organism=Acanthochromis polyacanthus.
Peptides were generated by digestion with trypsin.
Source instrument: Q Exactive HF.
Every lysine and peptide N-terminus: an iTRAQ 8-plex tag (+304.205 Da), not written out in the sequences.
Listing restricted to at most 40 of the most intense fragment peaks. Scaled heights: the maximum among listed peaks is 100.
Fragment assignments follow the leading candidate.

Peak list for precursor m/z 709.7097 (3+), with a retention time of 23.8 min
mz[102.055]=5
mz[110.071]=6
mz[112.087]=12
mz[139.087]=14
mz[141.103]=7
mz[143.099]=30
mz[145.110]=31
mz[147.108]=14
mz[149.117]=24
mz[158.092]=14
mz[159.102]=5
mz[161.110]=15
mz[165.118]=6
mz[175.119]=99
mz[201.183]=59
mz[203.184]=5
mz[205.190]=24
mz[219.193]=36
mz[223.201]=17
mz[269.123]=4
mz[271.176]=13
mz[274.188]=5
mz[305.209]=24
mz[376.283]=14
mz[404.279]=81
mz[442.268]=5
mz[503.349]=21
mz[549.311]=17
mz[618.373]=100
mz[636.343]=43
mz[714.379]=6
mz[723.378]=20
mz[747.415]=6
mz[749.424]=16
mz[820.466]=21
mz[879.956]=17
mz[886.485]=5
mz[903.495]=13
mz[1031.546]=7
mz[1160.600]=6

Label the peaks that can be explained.
618.373: b3 | 175.119: y1 | 404.279: b1 | 636.343: y6 | 305.209: tag ion | 503.349: b2 | 820.466: y8 | 549.311: y5 | 749.424: y7 | 376.283: a1 | 158.092: y1-NH3 | 271.176: y2-NH3 | 903.495: y9-CH4SO | 112.087: immonium R-NH3 | 1160.600: b7 | 747.415: b4 | 102.055: immonium E | 886.485: b5-NH3

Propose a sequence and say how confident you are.
VVDEREQM(ox)AISGGFIR (confidence 99%)

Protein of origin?
Multifunctional fusion protein (A0A3Q1G6R5), residues 118 to 133; it is shared, with other genes numbering 1.